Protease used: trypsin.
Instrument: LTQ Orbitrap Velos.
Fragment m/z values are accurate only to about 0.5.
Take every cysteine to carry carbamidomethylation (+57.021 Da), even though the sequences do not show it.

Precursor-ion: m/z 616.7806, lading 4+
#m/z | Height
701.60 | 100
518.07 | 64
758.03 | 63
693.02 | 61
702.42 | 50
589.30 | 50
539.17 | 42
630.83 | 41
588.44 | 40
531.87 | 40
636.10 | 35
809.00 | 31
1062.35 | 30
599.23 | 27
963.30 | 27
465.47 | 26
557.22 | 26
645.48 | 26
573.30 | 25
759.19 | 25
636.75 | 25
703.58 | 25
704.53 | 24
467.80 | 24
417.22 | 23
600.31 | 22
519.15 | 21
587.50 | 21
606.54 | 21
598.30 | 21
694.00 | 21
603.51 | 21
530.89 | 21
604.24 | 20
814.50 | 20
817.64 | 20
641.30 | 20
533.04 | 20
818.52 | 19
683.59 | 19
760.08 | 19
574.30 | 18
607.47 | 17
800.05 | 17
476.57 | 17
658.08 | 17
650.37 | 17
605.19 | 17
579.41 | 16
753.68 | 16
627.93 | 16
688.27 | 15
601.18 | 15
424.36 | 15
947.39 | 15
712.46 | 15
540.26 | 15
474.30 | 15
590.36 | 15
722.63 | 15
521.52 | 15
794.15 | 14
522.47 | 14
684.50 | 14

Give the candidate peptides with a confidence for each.
ELAGWMCDVLDNINDEATIER, 0.99

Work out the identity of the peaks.
417.22 -> y3, 474.30 -> y8^2+, 518.07 -> y4, 519.15 -> y4 M+1, 530.89 -> y9^2+, 531.87 -> b9^2+, 539.17 -> b5-H2O, 540.26 -> b5-H2O M+1, 557.22 -> b5, 588.44 -> b10^2+, 589.30 -> y5, 590.36 -> y5 M+1, 645.48 -> y11^2+, 688.27 -> b6, 701.60 -> y12^2+, 809.00 -> y14^2+, 947.39 -> y8, 963.30 -> b8, 1062.35 -> b9